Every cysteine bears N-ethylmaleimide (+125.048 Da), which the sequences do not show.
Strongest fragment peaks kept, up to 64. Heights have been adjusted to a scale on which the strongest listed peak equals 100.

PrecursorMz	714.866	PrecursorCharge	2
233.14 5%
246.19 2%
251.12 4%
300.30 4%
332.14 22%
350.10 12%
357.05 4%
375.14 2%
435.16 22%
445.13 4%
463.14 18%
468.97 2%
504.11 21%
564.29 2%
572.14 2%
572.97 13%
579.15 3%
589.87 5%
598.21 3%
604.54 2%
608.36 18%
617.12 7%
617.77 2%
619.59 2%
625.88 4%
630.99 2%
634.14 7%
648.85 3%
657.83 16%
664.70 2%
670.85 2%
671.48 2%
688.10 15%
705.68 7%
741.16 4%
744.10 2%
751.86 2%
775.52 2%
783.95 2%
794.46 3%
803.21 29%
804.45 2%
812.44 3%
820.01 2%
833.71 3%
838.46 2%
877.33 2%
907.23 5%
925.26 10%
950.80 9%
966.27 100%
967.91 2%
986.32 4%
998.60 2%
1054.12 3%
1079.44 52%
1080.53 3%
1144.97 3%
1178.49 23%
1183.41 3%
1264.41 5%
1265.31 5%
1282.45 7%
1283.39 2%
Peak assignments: 375.14 -> y(3) +EVK; 504.11 -> y(4) +E; 617.12 -> y(5) +I; 688.10 -> y(6) +A; 803.21 -> y(7) +D; 966.27 -> y(8) +Y; 1079.44 -> y(9) +I; 1178.49 -> y(10) +V; 350.10 -> b(3) +YSV; 463.14 -> b(4) +I; 741.16 -> b(6) +YD; 925.26 -> b(8) +AI; 1183.41 -> b(10) +EE; 1282.45 -> b(11) +V; 357.05 -> y(3)-H2O; 445.13 -> b(4)-H2O; 907.23 -> b(8)-H2O; 1264.41 -> b(11)-H2O; 435.16 -> a(4); 598.21 -> a(5); 705.68 -> prec-H2O++; 1080.53 -> y(9) isotope; 1283.39 -> b(11) isotope
Candidate: YSVIYDAIEEVK
Conf.: 99%
Not ruled out: none close
Formula: C66H101N13O22 | Backbone bonds with an ion: 10 of 11 | Measured neutral mass: 1427.717 Da

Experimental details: Proteolytic enzyme: trypsin. Mass spectrometer: Orbitrap Fusion Lumos. Fragmentation method: CID. Fragment m/z values are accurate only to about 0.5.